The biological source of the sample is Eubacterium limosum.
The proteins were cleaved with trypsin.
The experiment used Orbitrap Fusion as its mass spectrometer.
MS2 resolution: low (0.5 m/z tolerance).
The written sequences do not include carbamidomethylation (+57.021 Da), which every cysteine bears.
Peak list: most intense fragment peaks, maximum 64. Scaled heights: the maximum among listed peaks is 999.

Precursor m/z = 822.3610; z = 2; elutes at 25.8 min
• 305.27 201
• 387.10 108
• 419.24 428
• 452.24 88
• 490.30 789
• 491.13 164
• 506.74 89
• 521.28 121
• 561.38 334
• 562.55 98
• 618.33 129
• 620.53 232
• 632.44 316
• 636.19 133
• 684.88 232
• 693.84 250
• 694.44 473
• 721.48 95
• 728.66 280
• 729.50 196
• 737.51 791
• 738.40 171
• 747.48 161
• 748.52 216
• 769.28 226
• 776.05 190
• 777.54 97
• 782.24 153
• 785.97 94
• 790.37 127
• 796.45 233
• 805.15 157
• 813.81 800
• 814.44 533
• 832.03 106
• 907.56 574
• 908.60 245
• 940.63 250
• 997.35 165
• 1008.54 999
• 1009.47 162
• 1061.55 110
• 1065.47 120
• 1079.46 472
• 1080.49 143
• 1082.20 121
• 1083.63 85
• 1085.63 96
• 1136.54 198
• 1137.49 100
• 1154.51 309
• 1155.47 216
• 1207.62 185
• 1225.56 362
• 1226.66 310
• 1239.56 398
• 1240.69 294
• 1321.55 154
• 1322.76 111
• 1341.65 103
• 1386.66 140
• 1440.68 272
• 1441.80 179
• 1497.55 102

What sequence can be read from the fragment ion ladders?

The precursor at m/z 822.3610, charge 2+, has a neutral mass of 1642.707 Da.

For the y series, read from the C-terminus and start from water plus a proton (19.018):
y(n) 305.27: +286.25 = an unread stretch
y(n) 419.24: +113.97 = N
y(n) 490.30: +71.06 = A
y(n) 561.38: +71.08 = A
y(n) 632.44: +71.06 = A
y(n) 747.48: +115.04 = D
y(n) 907.56: +160.08 = C(+57.02)
y(n) 1008.54: +100.98 = T
y(n) 1079.46: +70.92 = A
y(n) 1239.56: +160.10 = C(+57.02)
y(n) 1386.66: +147.10 = F
What remains between the final y ion and the whole peptide (MH+)? 257.05 = a gap that may be A + W, or C(+57.02) + P, or E + K/Q, or R + T (this step gives no order)

b series, N-terminal end first, starting from the mass of a proton (1.007):
b(n) 636.19: +635.18 = an unread stretch
b(n) 1083.63: +447.44 = an unread stretch
b(n) 1154.51: +70.88 = A
b(n) 1225.56: +71.05 = A
b(n) 1440.68: +215.12 = a gap that may be K/Q + S, or N + T (this step gives no order)
b(n) 1497.55: +56.87 = G
(MH+ - H2O) less the final b ion: 128.15 = K/Q

Joining the ladders at b 1440.68 and y 305.27: 101.23 = T

These singly charged ions give only part of the sequence: [gap 257.05]FCATCDAAANTG(K/Q).

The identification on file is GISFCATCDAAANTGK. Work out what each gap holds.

257.05: GIS, 257.138 by calculation
The whole peptide comes to 1642.708 Da, against 1642.707 measured.

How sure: very high
Peak assignments: {"305.27": "y3", "419.24": "y4", "490.30": "y5", "561.38": "y6", "632.44": "y7", "747.48": "y8", "907.56": "y9", "1008.54": "y10", "1079.46": "y11", "1239.56": "y12", "620.53": "y12^2", "1386.66": "y13", "693.84": "y13^2", "636.19": "b6", "1083.63": "b10", "1154.51": "b11", "1225.56": "b12", "1440.68": "b14", "1497.55": "b15", "1061.55": "y11-H2O", "618.33": "b6-H2O", "1065.47": "b10-H2O", "1136.54": "b11-H2O", "1207.62": "b12-H2O", "1321.55": "b13-H2O", "737.51": "y14^2 or b7", "813.81": "parent-H2O^2", "491.13": "y5 isotope", "562.55": "y6 isotope", "908.60": "y9 isotope", "1009.47": "y10 isotope", "1080.49": "y11 isotope", "1137.49": "b11-H2O isotope", "1155.47": "b11 isotope", "1226.66": "b12 isotope", "1240.69": "y12 isotope", "1441.80": "b14 isotope"}